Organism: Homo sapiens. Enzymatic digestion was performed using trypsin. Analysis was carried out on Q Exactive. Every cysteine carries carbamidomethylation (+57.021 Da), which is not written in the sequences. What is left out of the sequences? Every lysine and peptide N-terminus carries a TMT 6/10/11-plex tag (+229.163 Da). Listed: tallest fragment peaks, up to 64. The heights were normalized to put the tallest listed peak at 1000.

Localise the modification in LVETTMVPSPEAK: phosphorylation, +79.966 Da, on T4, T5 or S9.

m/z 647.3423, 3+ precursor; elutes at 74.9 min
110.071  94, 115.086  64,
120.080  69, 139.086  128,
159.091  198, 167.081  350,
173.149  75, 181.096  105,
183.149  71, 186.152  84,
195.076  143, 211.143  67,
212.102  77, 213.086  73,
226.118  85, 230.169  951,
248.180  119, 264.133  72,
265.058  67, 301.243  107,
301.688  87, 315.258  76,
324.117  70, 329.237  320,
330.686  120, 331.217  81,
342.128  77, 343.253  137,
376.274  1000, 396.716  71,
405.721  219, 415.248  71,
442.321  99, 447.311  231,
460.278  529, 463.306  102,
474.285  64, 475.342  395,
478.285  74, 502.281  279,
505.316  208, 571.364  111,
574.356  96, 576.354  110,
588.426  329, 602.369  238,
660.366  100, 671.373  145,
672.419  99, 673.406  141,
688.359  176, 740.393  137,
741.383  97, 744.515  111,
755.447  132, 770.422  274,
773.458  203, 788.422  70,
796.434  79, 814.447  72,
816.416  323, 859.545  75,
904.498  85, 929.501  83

The evidence from b5 at 773.458 and b6 at 904.498 fits S9 and not T5. What is seen for b5 at 773.458 and b6 at 904.498 fits S9 and does not fit T4. The residue carrying it is S9: LVETTMVPS[Phospho]PEAK.

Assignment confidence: firm, 98%
Peak labels: 230.169 = whole tag, 315.258 = a1, 343.253 = b1, 376.274 = y1, 442.321 = b2, 447.311 = y2, 571.364 = b3, 576.354 = y3, 673.406 = y4, 755.447 = b5-H2O, 773.458 = b5, 904.498 = b6